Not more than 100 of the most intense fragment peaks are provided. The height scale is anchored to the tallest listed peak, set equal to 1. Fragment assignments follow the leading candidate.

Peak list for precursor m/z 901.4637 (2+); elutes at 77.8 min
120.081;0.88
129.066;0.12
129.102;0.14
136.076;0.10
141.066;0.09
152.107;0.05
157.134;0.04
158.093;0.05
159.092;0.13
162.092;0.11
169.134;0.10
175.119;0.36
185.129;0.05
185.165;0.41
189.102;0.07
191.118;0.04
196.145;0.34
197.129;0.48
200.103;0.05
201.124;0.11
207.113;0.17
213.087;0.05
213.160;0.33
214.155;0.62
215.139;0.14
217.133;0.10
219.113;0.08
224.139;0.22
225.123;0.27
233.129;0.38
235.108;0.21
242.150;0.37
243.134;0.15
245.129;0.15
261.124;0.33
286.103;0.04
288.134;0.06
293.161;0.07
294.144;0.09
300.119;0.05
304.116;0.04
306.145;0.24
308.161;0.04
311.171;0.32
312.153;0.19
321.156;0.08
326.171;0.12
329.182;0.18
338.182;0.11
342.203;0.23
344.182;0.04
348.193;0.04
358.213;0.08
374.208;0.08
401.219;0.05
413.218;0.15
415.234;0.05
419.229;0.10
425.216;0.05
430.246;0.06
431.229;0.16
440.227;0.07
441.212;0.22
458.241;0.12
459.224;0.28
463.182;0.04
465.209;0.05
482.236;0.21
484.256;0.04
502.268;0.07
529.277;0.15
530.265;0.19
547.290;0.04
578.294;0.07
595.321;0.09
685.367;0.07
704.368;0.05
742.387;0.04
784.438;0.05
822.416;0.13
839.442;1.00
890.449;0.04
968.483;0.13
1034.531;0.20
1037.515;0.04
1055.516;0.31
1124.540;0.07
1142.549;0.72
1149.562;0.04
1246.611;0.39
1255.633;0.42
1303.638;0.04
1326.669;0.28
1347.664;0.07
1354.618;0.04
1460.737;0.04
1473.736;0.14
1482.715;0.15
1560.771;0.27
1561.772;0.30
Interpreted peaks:
- 175.119: y1 +R
- 338.182: y2 +Y
- 425.216: y3 +S
- 482.236: y4 +G
- 595.321: y5 +L
- 742.387: y6 +F
- 839.442: y7 +P
- 968.483: y8 +E
- 1055.516: y9 +S
- 1142.549: y10 +S
- 1255.633: y11 +L
- 1326.669: y12 +A
- 1473.736: y13 +F
- 1560.771: y14 +S
- 242.150: b2 +QL
- 329.182: b3 +S
- 547.290: b5 +FA
- 158.093: y1-NH3
- 321.156: y2-NH3
- 465.209: y4-NH3
- 578.294: y5-NH3
- 822.416: y7-NH3
- 1037.515: y9-H2O
- 1124.540: y10-H2O
- 224.139: b2-H2O
- 225.123: b2-NH3
- 311.171: b3-H2O
- 312.153: b3-NH3
- 458.241: b4-H2O
- 459.224: b4-NH3
- 529.277: b5-H2O
- 530.265: b5-NH3
- 214.155: a2
- 157.134: int. AL-CO
- 185.129: int. AL
- 191.118: int. FA-CO
- 201.124: int. LS
- 207.113: int. SF-CO
- 217.133: int. PF-CO
- 219.113: int. FA
- 235.108: int. SF
- 245.129: int. PF
- 286.103: int. SSE-H2O
- 288.134: int. SFA-H2O
- 304.116: int. SSE
- 306.145: int. SFA
- 348.193: int. LSF
- 358.213: int. PFL
- 415.234: int. PFLG
- 419.229: int. LSFA
- 502.268: int. PFLGS
- 120.081: imm F
- 136.076: imm Y
- 1561.772: y14 isotope
Putative peptide: QLSFALSSEPFLGSYR
Confidence: firm
Theoretical neutral mass: 1800.9046 Da
Neutral mass: 1800.913 Da
Order not shown by the fragments: Q1-L2

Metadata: The proteins underwent trypsin digestion. How were the spectra acquired? On Q Exactive, using HCD.